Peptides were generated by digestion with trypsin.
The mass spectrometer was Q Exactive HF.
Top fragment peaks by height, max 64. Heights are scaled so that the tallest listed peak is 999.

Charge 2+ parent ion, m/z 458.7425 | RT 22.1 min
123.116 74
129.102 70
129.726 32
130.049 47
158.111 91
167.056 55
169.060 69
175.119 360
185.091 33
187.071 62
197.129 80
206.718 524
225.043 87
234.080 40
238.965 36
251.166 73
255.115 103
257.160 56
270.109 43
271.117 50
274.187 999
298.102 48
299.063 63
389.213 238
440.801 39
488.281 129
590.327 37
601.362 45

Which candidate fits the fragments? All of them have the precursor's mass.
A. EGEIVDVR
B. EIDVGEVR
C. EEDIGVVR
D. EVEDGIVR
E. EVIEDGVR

A, that is, EGEIVDVR. Match counts for b and y ions: 6 for A, 2 for B, 2 for C, 2 for D and 2 for E.

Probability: 99%
Ion assignments: b2-18 = 169.060 | y1 = 175.119 | b2 = 187.071 | y2-17 = 257.160 | y2 = 274.187 | b3-18 = 298.102 | y3 = 389.213 | y4 = 488.281 | y5 = 601.362